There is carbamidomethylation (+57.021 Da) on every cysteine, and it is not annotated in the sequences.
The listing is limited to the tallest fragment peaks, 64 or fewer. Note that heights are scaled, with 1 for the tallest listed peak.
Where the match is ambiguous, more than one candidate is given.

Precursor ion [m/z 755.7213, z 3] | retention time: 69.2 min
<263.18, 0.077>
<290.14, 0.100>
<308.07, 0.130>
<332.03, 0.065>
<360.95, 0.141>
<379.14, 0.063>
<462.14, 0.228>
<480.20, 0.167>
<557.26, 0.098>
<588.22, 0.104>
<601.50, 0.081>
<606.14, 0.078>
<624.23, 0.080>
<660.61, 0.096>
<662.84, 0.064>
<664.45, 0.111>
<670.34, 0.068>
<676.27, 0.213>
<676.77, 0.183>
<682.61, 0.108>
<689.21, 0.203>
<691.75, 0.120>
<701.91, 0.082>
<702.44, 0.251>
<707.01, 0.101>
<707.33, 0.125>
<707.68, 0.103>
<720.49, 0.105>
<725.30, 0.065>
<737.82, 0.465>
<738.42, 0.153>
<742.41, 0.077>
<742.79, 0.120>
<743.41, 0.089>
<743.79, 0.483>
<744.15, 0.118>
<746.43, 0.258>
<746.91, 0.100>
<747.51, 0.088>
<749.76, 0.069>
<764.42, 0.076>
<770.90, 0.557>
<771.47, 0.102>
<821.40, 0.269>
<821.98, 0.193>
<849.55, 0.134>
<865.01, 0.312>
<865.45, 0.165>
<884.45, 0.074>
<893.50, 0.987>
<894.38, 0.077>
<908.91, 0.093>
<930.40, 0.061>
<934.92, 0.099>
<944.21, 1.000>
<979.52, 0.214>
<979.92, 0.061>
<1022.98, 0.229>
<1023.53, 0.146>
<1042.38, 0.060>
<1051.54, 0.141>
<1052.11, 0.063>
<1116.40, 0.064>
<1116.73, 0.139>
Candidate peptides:
1. YGSATGSTGPNRPAVFTAVVGQK, 0.99
Mods: none
Calculated mass: 2264.1549 Da
Mass error: -5.7 ppm
Explained intensity: 52%
From protein: CBM20 domain-containing protein (AB1Y20_005174, A0AB34J3I5)
Residues: 881-903
Organism: Prymnesium parvum
Neutral mass: 2264.142 Da
Interpreted peaks: b3-H2O 290.14; b3 308.07; b4 379.14; b5-H2O 462.14; b5 480.20; y6 601.50; b7 624.23; y21+++ 682.61; y7 702.44; b8-H2O 707.33; b8 725.30; y14++ 742.79; parent-H2O+++ 749.76; b9-H2O 764.42; y15++ 770.90; y16++ 821.40; y8 849.55; y17++ 865.01; y18-H2O++ 884.45; y18++ 893.50; y19++ 944.21; y20++ 979.52; y21++ 1022.98; y11 1116.73

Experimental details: Organism(s): Prymnesium parvum. Sample conditions: strain: 12B1; material: lyophilized cell pellet; extract: tryptic peptides (urea/SDS lysate). Proteins were digested with trypsin. Run on Orbitrap Fusion, fragmented with CID. Low-resolution MS/MS; allow 0.5 m/z on fragment masses.